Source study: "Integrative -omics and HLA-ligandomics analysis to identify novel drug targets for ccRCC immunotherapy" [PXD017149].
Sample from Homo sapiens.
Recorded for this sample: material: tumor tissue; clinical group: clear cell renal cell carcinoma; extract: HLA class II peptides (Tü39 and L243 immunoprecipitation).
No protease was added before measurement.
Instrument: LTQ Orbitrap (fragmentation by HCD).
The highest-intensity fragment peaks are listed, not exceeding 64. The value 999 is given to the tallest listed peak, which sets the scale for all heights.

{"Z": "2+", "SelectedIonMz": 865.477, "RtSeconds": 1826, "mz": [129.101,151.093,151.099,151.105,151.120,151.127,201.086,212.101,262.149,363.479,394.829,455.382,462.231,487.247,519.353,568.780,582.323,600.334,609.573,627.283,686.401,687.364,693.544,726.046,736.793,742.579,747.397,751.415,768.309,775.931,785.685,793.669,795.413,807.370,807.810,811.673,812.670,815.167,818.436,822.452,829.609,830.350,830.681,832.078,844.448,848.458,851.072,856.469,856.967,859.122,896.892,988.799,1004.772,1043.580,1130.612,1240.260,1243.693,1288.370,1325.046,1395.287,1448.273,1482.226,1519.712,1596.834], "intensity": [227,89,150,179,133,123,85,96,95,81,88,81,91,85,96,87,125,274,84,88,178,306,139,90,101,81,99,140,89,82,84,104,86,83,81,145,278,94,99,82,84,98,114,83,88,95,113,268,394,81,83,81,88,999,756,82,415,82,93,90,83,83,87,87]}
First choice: GTAEKLSPKAATLAERS, 99%
Modified residues: none | Formula: C73H128N22O26 | Monoisotopic mass: 1728.9370 Da | Intensity explained: 47% | Bonds covered: 8 of 16 | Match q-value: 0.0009 | Protein: Serpin H1 (SERPINH1, P50454) | Position in protein: 31-47 | Residues whose order the peaks leave open: G1-E4, P8-K9, A11-L13, A14-E15, R16-S17
Labelled peaks: 262.149 [y_2]; 462.231 [y_4]; 747.397 [y_7]; 818.436 [y_8]; 1043.580 [y_10]; 1130.612 [y_11]; 1243.693 [y_12]; 686.401 [y_13^2+]; 487.247 [b_5]; 600.334 [b_6]; 687.364 [b_7]; 212.101 [b_3-18]; 582.323 [b_6-18]; 856.469 [prec-18^2+]; 856.967 [prec-17^2+]; 201.086 [internal-AE]